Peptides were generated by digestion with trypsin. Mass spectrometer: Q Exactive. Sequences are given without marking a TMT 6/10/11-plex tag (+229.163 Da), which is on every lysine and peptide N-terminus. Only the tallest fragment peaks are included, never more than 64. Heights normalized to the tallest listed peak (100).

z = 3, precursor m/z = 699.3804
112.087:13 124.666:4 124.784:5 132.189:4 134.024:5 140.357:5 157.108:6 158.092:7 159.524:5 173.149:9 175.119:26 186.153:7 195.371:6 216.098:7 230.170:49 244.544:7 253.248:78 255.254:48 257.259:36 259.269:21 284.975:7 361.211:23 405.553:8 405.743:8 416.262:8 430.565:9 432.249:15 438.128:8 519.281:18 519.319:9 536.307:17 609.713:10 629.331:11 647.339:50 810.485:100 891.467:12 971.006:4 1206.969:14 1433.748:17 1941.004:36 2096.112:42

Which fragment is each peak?
- y1 +R, 175.119
- y3 +QI, 416.262
- y7, 810.485
- y7++, 405.743
- y9++ +AR, 519.319
- b1 +M, 361.211
- b2 +A, 432.249
- b3 +S, 519.281
- b4 +Q, 647.339
- y1-H2O, 157.108
- y1-NH3, 158.092
- b4-H2O, 629.331
- imm. R-NH3, 112.087
- whole tag, 230.170

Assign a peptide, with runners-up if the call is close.
* MASQPSNNARPPTVQIR	99%

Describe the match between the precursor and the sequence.
Against the calculated m/z of 699.3793, the error is +1.6 ppm.

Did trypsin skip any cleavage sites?
None present.

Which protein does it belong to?
GTP-binding protein yptm2 (KIW84_042313, A0A9D4XCN5, Pisum sativum), residues 231 to 247 (other genes whose proteins hold it: 1).